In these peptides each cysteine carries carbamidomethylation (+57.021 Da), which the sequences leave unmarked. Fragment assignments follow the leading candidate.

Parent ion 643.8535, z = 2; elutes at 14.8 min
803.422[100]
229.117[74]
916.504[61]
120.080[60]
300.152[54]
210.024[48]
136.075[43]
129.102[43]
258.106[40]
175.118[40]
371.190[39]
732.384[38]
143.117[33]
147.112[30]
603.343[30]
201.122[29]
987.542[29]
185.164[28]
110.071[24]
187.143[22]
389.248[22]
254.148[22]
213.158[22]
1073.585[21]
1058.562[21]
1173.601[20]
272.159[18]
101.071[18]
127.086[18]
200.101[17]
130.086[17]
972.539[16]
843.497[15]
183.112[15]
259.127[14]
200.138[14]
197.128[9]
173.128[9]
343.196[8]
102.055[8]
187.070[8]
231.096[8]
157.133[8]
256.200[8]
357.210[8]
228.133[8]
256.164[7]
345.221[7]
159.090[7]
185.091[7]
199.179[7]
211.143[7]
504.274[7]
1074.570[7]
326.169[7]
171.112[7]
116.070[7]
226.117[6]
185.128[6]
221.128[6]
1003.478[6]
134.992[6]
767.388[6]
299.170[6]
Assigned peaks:
y1 +R 175.118
y3 +TL 389.248
y4 +D 504.274
y5 +V 603.343
y6 +Q[Deamidated] 732.384
y7 +A 803.422
y8 +L 916.504
y9 +A 987.542
y11 +DA 1173.601
b2 +ID 229.117
b3 +A 300.152
b4 +A 371.190
a2 201.122
a3 272.159
a4 343.196
internal AL-CO 157.133
internal AL 185.128
internal DA 187.070
internal AAL 256.164
internal DAA 258.106
Peptide candidates:
1) IDAALAQ[Deamidated]VDTLR (99%)
Mods: deamidation on Q7; Precursor error: +3.6 ppm; Cleavages seen: 10 of 11; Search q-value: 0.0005

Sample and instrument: Species listed for the study: Dictyostelium discoideum and Salmonella enterica subsp. enterica serovar Typhimurium str. 14028S. The sample: fraction: gel slice 5. The proteins had been digested by trypsin. Acquisition details: instrument Q Exactive, fragmentation HCD.